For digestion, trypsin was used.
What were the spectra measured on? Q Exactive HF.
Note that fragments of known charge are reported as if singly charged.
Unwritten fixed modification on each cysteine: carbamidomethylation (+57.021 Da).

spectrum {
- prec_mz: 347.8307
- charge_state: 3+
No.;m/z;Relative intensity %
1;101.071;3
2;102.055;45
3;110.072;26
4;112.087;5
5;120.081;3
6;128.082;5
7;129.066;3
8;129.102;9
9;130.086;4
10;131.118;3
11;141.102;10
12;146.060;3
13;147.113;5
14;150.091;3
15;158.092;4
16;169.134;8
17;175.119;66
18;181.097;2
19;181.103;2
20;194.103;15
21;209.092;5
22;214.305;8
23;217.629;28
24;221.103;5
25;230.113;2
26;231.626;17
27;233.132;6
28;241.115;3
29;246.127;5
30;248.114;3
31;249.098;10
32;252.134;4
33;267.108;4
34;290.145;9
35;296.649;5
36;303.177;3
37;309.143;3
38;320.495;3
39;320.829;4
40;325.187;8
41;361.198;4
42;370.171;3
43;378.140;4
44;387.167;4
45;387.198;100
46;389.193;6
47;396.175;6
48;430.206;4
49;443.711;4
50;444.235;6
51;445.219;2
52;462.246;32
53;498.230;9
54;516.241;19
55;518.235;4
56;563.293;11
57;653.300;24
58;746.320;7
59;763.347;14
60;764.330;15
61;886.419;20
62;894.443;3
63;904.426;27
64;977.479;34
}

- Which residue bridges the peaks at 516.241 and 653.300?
  Subtraction gives 137.059, which matches the residue mass of histidine (H) (137.059).

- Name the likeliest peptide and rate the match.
  M[Oxidation]LQHEPDR
Assignment confidence: secure, 99%

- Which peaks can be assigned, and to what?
  175.119	y1 +R
290.145	y2 +D
387.198	y3 +P
194.103	y3(2+)
516.241	y4 +E
653.300	y5 +H
894.443	y7 +LQ
158.092	y1-NH3
370.171	y3-NH3
498.230	y4-H2O
763.347	y6-H2O
764.330	y6-NH3
325.187	b3-CH4SO
462.246	b4-CH4SO
233.132	a2
249.098	internal-HE-H2O
267.108	internal-HE
101.071	immonium Q
102.055	immonium E
110.072	immonium H
112.087	immonium R-NH3

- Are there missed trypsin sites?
  The peptide contains none.

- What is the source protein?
  Protein pelota homolog (PELO, Q9BRX2), residues 284 to 291.

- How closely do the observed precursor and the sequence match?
  Expected m/z 347.8309; deviation -0.6 ppm.